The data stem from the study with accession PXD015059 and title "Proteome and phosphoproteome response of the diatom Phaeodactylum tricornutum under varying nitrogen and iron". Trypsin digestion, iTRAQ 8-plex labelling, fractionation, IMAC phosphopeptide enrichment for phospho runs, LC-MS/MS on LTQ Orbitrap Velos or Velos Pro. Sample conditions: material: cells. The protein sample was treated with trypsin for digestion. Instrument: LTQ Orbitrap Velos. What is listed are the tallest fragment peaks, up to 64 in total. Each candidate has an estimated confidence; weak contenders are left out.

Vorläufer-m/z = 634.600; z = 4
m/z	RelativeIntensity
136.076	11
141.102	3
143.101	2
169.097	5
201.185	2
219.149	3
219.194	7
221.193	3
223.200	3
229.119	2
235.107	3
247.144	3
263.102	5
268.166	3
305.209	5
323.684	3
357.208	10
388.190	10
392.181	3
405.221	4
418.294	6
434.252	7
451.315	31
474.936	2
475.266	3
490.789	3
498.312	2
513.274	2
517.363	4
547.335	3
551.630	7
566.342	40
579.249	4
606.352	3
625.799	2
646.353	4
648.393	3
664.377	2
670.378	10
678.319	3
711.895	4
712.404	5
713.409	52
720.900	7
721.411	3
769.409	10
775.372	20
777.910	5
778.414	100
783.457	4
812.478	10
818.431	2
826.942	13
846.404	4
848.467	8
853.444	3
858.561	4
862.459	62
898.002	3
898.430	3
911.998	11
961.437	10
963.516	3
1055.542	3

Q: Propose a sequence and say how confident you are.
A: [+304.2054]-LVEVIHTDQTDPAVFDK[+304.2054]
Chance of being right: 99%
Other contenders: none

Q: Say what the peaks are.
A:
451.315: y1
566.342: y2
713.409: y3
357.208: y3^2+
812.478: y4
490.789: y6^2+
418.294: b1
517.363: b2
858.561: b5
498.312: b6^2+
606.352: b8^2+
670.378: b9^2+
720.900: b10^2+
778.414: b11^2+
826.942: b12^2+
862.459: b13^2+
911.998: b14^2+
711.895: b10-H2O^2+
769.409: b11-H2O^2+
818.431: b12-NH3^2+
853.444: b13-H2O^2+
141.102: int(PA-CO)
169.097: int(PA)
219.149: int(VF-CO)
229.119: int(VE)
235.107: int(FD-CO)
247.144: int(VF)
263.102: int(FD)
268.166: int(PAV)
305.209: cleaved tag

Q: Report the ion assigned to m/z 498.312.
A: Identity of m/z 498.312: b6^2+ - the first 6 residues (LVEVIH), charge 2+.

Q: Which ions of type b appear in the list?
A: b1, b2, b5, b6, b8, b9, b10, b11, b12, b13 and b14.